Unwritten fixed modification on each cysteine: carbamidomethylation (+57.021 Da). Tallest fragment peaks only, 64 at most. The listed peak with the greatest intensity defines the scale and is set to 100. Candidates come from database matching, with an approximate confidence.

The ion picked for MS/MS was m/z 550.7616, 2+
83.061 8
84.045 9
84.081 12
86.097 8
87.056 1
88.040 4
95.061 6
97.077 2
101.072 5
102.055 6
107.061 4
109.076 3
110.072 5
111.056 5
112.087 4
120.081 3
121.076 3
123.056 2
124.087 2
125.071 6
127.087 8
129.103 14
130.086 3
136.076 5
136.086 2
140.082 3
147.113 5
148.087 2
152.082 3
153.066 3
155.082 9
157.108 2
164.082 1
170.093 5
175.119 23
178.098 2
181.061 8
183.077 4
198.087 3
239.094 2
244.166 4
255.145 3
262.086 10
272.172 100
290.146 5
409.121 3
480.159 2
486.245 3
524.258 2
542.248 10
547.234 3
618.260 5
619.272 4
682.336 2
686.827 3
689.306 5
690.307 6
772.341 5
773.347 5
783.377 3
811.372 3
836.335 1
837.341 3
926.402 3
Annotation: 84.045 -> immonium E-H2O | 88.040 -> immonium D | 102.055 -> immonium E | 112.087 -> immonium R-NH3 | 120.081 -> immonium F | 136.076 -> immonium Y | 157.108 -> y1-H2O | 175.119 -> y1 | 290.146 -> y2 | 524.258 -> b4 | 542.248 -> p-NH3²⁺ | 682.336 -> b6 | 783.377 -> a7 | 811.372 -> b7 | 926.402 -> b8
Hits:
1. RYFGGTEDR	0.90
Modified residues: none; Precursor error: +3.6 ppm; Intensity explained: 21%; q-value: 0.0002; Order not fixed by the main ion series: R1-G4, G5-T6
Probable co-eluting peptide: NM[Oxidation]M[Oxidation]AACDPR, charge 2, m/z 549.21; its peaks: 262.086 -> b2 | 272.172 -> y2 | 409.121 -> b3 | 480.159 -> b4 | 547.234 -> y4 | 689.306 -> y6 | 836.335 -> y7

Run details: Species in the dataset: Homo sapiens and Mus musculus. Experimental condition: strain: hiPSC-derived induced neurons; material: induced neurons; time: 3 weeks; extract: postsynaptic density fraction. The peptides come from proteins digested with trypsin. Measured on Q Exactive (HCD).